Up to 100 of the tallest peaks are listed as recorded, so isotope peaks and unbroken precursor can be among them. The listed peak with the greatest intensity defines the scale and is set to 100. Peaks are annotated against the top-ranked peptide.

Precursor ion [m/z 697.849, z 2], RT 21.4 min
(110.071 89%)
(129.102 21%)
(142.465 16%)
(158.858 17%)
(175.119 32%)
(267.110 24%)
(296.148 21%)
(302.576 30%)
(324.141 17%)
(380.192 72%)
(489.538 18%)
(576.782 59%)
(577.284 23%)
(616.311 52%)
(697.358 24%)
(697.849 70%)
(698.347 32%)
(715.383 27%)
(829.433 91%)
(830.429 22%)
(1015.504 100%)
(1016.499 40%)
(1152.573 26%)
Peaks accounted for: 175.119 = y1+ +R, 616.311 = y6+, 715.383 = y7+ +V, 829.433 = y8+ +N, 1015.504 = y9+ +W, 1152.573 = y10+ +H, 576.782 = y10++, 380.192 = b3+ +IEH, 697.849 = p++, 267.110 = int EH, 110.071 = immonium H, 577.284 = y10++ 13C, 698.347 = p++ 13C, 830.429 = y8+ 13C, 1016.499 = y9+ 13C
Peptide: IEHWNVAQNAGR [99%]
Modifications: none | Share of listed intensity explained: 82% | Bond coverage: 6 of 11 | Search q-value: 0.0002 | Protein's organism: Aspergillus brasiliensis

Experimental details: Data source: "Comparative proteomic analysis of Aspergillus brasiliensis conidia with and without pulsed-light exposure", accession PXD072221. The sample originates from Aspergillus brasiliensis CBS 101740. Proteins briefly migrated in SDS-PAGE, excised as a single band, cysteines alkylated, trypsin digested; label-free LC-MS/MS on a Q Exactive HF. Experimental condition: strain: CBS 101740; material: conidia; treatment: pulsed light; dose: 1.24 J/cm2. For digestion, trypsin was used. Recorded on Q Exactive HF.